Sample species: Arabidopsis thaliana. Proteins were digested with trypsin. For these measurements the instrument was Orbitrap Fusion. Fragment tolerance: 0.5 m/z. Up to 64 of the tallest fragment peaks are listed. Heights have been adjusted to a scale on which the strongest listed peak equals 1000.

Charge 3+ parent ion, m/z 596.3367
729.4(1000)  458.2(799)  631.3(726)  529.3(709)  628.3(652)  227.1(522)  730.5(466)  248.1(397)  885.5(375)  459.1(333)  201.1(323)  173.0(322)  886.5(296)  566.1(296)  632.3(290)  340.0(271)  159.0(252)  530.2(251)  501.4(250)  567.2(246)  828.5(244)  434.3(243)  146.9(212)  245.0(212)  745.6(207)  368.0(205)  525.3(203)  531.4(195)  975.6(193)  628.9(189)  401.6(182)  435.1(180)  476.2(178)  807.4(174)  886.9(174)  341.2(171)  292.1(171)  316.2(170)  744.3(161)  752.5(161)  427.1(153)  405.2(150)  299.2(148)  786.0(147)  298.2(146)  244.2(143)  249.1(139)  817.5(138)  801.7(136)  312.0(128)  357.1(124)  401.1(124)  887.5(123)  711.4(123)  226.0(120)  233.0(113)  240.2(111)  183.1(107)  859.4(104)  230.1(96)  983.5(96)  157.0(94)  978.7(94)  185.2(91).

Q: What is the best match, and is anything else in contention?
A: ASPELYQIGVTVAPITK 0.99

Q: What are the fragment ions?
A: y1 at 146.9, y2 at 248.1, y4 at 458.2, y5 at 529.3, y6 at 628.3, y7 at 729.4, y8 at 828.5, y9 at 885.5, b2 at 159.0, y7-H2O at 711.4, a4 at 357.1, y2-H2O or y4^2 at 230.1, y4 isotope at 459.1, y5 isotope at 530.2, y7 isotope at 730.5

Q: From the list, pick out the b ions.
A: b2.